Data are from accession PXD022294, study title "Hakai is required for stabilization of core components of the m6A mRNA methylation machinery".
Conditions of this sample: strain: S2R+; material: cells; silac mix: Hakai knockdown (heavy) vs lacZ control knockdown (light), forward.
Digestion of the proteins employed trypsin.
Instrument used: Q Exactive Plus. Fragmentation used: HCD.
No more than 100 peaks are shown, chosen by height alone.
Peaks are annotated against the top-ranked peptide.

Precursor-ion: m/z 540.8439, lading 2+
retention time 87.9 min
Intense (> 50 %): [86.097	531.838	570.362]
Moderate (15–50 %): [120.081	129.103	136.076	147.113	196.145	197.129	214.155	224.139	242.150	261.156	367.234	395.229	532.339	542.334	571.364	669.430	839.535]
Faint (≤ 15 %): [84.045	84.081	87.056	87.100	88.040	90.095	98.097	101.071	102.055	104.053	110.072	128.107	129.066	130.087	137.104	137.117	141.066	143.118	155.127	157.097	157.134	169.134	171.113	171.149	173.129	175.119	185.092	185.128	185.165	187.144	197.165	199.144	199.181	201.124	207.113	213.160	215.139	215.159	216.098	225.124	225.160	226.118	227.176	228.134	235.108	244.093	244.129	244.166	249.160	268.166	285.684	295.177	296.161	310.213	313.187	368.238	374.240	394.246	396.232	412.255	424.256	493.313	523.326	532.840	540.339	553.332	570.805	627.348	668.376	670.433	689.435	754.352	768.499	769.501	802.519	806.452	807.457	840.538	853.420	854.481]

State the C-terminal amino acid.
Lysine, K.

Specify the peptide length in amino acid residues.
Length: 10 residues.

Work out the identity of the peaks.
m/z 86.097: immonium L/I
m/z 570.362: y5
m/z 531.838: prec-H2O++
m/z 214.155: a2
m/z 532.339: prec-H2O++ M+1
m/z 839.535: y8
m/z 669.430: y6
m/z 395.229: b4-NH3
m/z 129.103: y1-H2O
m/z 197.129: VP internal
m/z 367.234: AVVP internal
m/z 242.150: b2
m/z 261.156: y2
m/z 571.364: y5 M+1
m/z 224.139: b2-H2O
m/z 147.113: y1
m/z 101.071: a1
m/z 84.045: immonium Q-NH3
m/z 768.499: y7
m/z 374.240: y3
m/z 840.538: y8 M+1
m/z 493.313: b5-H2O
m/z 296.161: b3-NH3
m/z 313.187: b3
m/z 84.081: immonium K-NH3
m/z 143.118: AV-CO internal
m/z 670.433: y6 M+1
m/z 532.840: prec-H2O++ M+2
m/z 185.128: LA internal
m/z 171.113: AV internal
m/z 225.124: b2-NH3
m/z 394.246: b4-H2O
m/z 689.435: b7-H2O
m/z 87.056: immonium N
m/z 130.087: y1-NH3
m/z 295.177: b3-H2O
m/z 87.100: immonium L/I M+1
m/z 185.165: VL-CO internal
m/z 769.501: y7 M+1
m/z 396.232: b4-NH3 M+1
m/z 285.684: y5++
m/z 802.519: b8-H2O
m/z 368.238: AVVP internal M+1
m/z 244.129: y2-NH3
m/z 310.213: PVL internal
m/z 171.149: VV-CO internal
m/z 169.134: VP-CO internal
m/z 199.144: VV internal
m/z 213.160: VL internal
m/z 157.134: LA-CO internal
m/z 424.256: PVLN internal
m/z 553.332: y5-NH3
m/z 412.255: b4
m/z 228.134: LN internal
m/z 215.159: a2 M+1

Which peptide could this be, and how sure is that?
QLAVVPVLNK [firm]